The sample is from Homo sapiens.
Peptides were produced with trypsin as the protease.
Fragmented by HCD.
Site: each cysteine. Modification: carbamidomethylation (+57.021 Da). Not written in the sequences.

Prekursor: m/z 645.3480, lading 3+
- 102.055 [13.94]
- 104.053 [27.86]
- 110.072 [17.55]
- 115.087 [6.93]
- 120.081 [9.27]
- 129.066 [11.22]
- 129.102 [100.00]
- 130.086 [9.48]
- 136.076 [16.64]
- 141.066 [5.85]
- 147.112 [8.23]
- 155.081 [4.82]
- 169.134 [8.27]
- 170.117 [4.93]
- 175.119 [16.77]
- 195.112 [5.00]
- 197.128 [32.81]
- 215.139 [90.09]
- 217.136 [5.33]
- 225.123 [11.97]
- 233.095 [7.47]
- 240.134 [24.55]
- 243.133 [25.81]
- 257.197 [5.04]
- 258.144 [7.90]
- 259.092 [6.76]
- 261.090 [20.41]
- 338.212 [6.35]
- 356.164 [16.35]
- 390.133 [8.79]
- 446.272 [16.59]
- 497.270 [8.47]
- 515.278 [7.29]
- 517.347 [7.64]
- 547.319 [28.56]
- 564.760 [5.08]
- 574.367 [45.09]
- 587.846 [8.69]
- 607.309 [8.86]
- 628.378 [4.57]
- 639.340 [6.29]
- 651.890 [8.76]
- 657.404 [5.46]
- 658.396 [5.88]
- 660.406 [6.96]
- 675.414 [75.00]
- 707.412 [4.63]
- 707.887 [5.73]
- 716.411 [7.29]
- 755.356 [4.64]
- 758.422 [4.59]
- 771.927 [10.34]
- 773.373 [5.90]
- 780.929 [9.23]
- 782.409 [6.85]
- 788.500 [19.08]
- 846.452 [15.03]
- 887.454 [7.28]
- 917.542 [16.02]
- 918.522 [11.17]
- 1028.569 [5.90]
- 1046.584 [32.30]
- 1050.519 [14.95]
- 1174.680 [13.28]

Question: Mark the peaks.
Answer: 147.112 -> y1 +K, 517.347 -> y4 +TLR, 574.367 -> y5 +G, 675.414 -> y6 +T, 338.212 -> y6(2+), 788.500 -> y7 +I, 917.542 -> y8 +E, 1046.584 -> y9 +E, 1174.680 -> y10 +K, 587.846 -> y10(2+), 651.890 -> y11(2+) +K, 716.411 -> y12(2+) +E, 780.929 -> y13(2+) +E, 846.452 -> y14(2+) +M, 243.133 -> b2 +EL, 129.102 -> y1-H2O, 130.086 -> y1-NH3, 657.404 -> y6-H2O, 1028.569 -> y9-H2O, 515.278 -> y9-NH3(2+), 707.412 -> y12-H2O(2+), 771.927 -> y13-H2O(2+), 225.123 -> b2-H2O, 356.164 -> b3-H2O, 564.760 -> b9-H2O(2+), 102.055 -> a1, 215.139 -> a2, 639.340 -> precursor-H2O(3+), 233.095 -> int ME-CO, 240.134 -> int EK-H2O, 257.197 -> int KK, 258.144 -> int EK, 259.092 -> int EE, 261.090 -> int ME, 390.133 -> int MEE, 104.053 -> imm(M)

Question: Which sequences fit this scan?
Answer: ELMEEKKEEITGTLRK
Estimated probability: 99%
Alternatives: none close

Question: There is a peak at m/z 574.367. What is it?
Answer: The peak at m/z 574.367 belongs to y5, i.e. the last 5 residues (GTLRK), charge 1+.

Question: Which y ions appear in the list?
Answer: y1, y4, y5, y6, y7, y8, y9, y10, y11, y12, y13 and y14.